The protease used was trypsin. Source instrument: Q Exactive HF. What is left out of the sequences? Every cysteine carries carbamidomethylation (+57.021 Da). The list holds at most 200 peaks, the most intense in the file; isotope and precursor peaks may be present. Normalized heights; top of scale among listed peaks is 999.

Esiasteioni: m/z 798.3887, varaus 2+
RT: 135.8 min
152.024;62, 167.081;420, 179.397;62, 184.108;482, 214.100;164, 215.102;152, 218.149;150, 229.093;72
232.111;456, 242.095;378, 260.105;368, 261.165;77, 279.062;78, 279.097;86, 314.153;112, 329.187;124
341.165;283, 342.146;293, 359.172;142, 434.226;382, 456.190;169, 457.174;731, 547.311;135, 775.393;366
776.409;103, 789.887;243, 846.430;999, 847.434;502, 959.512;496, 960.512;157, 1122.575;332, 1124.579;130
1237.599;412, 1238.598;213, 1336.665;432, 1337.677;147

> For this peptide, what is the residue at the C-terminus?
That is lysine (K).

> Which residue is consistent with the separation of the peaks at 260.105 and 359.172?
Measured gap 99.067 versus residue mass 99.068: a match to valine (V).

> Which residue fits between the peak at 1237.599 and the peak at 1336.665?
That is a gap of 99.066, so it matches valine (V) (residue mass 99.068).

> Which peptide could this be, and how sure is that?
QMVDYLANNLSEAK - almost certain

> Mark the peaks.
215.102 (internal VD); 218.149 (y2+); 229.093 (internal NN); 232.111 (a2+); 242.095 (b2-H2O+); 260.105 (b2+); 279.097 (internal DY); 341.165 (b3-H2O+); 342.146 (b3-NH3+); 359.172 (b3+); 434.226 (y4+); 456.190 (b4-H2O+); 457.174 (b4-NH3+); 547.311 (y5+); 775.393 (y7+); 846.430 (y8+); 847.434 (y8+ 13C); 959.512 (y9+); 960.512 (y9+ 13C); 1122.575 (y10+); 1237.599 (y11+); 1238.598 (y11+ 13C); 1336.665 (y12+); 1337.677 (y12+ 13C)

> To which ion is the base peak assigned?
The peak at m/z 846.430 is y8+: the last 8 residues (ANNLSEAK), charge 1+.

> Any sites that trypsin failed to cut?
No missed cleavages.